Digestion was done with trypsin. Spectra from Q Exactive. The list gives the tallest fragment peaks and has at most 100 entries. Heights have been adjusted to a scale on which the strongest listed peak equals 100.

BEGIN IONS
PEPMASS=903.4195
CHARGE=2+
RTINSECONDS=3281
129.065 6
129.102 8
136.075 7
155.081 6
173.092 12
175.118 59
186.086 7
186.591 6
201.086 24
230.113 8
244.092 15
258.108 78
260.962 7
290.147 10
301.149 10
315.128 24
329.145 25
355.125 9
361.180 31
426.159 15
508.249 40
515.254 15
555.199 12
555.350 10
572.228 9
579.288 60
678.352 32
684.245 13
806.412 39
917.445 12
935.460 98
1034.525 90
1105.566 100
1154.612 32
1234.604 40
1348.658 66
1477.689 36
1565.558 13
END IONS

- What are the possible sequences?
  - AEGAENEAVEQVAFADR	near certain

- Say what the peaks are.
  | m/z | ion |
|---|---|
| 129.065 | GA internal |
| 173.092 | a2 |
| 175.118 | y1 |
| 201.086 | b2 |
| 230.113 | a3 |
| 244.092 | EN internal |
| 258.108 | b3 |
| 290.147 | y2 |
| 301.149 | a4 |
| 315.128 | AEN internal |
| 329.145 | b4 |
| 361.180 | y3 |
| 508.249 | y4 |
| 555.199 | b6-NH3 |
| 572.228 | b6 |
| 579.288 | y5 |
| 678.352 | y6 |
| 684.245 | b7-NH3 |
| 806.412 | y7 |
| 917.445 | y8-H2O |
| 935.460 | y8 |
| 1034.525 | y9 |
| 1105.566 | y10 |
| 1234.604 | y11 |
| 1348.658 | y12 |
| 1477.689 | y13 |